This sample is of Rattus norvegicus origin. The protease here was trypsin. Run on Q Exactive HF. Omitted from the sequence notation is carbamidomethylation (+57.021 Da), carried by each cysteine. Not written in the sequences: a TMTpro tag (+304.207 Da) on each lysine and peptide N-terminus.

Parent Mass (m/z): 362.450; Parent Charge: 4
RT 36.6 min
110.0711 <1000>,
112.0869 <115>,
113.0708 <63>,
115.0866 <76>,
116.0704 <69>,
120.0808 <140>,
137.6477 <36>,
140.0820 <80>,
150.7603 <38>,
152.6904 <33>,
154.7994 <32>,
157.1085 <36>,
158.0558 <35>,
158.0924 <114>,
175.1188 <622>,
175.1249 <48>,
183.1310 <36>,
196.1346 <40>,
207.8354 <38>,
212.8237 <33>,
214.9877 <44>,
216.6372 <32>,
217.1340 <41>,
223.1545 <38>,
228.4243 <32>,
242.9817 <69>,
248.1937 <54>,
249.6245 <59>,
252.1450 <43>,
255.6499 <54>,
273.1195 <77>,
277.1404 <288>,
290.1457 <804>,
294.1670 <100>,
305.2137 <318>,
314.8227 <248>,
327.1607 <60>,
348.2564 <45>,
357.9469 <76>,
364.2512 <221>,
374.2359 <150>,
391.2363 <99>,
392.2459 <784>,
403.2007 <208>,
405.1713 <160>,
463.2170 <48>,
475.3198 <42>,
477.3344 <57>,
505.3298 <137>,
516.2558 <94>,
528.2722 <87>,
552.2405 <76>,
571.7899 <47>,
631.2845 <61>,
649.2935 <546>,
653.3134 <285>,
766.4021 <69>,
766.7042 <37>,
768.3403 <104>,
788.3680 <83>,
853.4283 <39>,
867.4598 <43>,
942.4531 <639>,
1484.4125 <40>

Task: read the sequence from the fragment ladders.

A neutral mass of 1445.771 Da follows from the precursor at m/z 362.450 with charge 4+.

In the y series, reading runs from the C-terminus and begins at water plus a proton (19.018):
y1 175.1188: +156.1010 = R
y2 290.1457: +115.0269 = D
y3 405.1713: +115.0256 = D
y4 552.2405: +147.0692 = F
y5 649.2935: +97.0530 = P
y7 942.4531: +293.1596 = a mass that would fit H + R
Subtract the last y ion from the whole peptide (MH+): 504.33 = a mass that would fit L/I + S, or T + V, after taking off the terminal +304.21

b ions, from the N-terminus, starting at a proton (1.007):
b1 392.2459: +391.2386 = S with the terminal +304.21
b2 505.3298: +113.0839 = L/I

Putting the steps together: SL<293.1596>PFDDR. This is not a full sequence. Leu and Ile weigh the same, so both are written L.

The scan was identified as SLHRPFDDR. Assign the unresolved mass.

The gap of 293.1596 is HR, calculated 293.160.
Peptide mass: 1445.770 Da (calculated).

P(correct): 99%
Labelled peaks:
y1: 175.1188
y2: 290.1457
y3: 405.1713
y4: 552.2405
y5: 649.2935
y6++: 403.2007
y7: 942.4531
y7+++: 314.8227
y8++: 528.2722
b1: 392.2459
b2: 505.3298
y1-H2O: 157.1085
y1-NH3: 158.0924
y2-NH3: 273.1195
y5-H2O: 631.2845
y6-NH3: 788.3680
y7-NH3++: 463.2170
b4-NH3++: 391.2363
a1: 364.2512
a2: 477.3344
precursor-H2O++++: 357.9469
int(HR): 294.1670
int(RPFD): 516.2558
Imm-H: 110.0711
Imm-R-NH3: 112.0869
Imm-F: 120.0808
intact tag: 305.2137